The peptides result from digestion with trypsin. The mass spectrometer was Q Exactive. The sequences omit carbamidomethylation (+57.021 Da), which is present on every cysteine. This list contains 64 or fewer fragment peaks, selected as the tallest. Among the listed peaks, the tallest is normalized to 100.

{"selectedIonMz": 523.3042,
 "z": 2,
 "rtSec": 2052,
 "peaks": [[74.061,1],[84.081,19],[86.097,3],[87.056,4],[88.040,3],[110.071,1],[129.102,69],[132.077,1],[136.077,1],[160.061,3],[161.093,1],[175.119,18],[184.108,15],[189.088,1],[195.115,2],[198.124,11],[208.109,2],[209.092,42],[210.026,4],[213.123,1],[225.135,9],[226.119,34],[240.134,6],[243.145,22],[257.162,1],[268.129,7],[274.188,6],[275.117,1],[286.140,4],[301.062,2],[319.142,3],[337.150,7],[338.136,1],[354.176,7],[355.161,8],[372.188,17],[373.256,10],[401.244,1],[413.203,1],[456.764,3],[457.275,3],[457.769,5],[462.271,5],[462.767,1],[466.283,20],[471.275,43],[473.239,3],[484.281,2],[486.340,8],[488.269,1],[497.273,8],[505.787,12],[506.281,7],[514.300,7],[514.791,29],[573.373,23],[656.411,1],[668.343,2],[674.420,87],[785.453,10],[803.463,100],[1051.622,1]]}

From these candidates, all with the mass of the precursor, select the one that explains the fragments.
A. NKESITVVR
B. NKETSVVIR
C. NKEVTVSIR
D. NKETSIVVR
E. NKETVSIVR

Answer: D
Compare the matched b and y ions: 8 for A, 9 for B, 6 for C, 11 for D and 9 for E.

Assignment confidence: 99%
Fragment matches: 74.061 (Imm-T) | 84.081 (Imm-K-NH3) | 86.097 (Imm-L/I) | 87.056 (a1) | 161.093 (int(TS-CO)) | 175.119 (y1) | 189.088 (int(TS)) | 225.135 (b2-H2O) | 226.119 (b2-NH3) | 243.145 (b2) | 257.162 (y2-NH3) | 274.188 (y2) | 354.176 (b3-H2O) | 355.161 (b3-NH3) | 372.188 (b3) | 373.256 (y3) | 457.275 (y8-H2O^2) | 457.769 (y8-NH3^2) | 466.283 (y8^2) | 473.239 (b4) | 486.340 (y4) | 514.300 (precursor-H2O^2) | 514.791 (precursor-NH3^2) | 573.373 (y5) | 656.411 (y6-H2O) | 674.420 (y6) | 785.453 (y7-H2O) | 803.463 (y7)